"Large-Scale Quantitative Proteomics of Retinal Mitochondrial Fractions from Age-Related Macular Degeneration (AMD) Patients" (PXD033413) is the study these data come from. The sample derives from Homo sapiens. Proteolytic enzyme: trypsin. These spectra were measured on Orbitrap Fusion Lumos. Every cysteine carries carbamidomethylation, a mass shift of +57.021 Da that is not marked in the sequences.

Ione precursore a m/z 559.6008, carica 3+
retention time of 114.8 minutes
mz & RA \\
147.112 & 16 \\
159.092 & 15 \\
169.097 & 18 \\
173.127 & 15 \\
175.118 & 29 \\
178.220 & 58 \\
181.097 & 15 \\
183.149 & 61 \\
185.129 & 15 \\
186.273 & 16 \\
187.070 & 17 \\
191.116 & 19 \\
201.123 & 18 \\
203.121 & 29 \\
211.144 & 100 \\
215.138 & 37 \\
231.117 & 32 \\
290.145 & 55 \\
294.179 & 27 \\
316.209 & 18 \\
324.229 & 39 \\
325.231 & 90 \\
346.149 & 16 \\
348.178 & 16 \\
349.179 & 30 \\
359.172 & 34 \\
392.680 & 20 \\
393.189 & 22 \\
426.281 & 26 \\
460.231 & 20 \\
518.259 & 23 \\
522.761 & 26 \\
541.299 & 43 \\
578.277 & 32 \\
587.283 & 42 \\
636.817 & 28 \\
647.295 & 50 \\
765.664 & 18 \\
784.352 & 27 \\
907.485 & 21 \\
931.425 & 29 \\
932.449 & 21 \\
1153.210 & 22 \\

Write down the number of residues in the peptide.
Peptide length = 14 residues.

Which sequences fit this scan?
EGAFVELFHEIDDR
Probability: 0.99

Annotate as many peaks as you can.
ion	m/z
y1+	175.12
y2+	290.15
y4+	518.26
y5+	647.30
y6+	784.35
y6++	392.68
y7+	931.43
y8++	522.76
y9++	587.28
b2+	187.07
b11++	636.82
y9-H2O++	578.28

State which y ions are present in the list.
y1, y2, y4, y5, y6, y7, y8 and y9.

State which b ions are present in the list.
b2 and b11.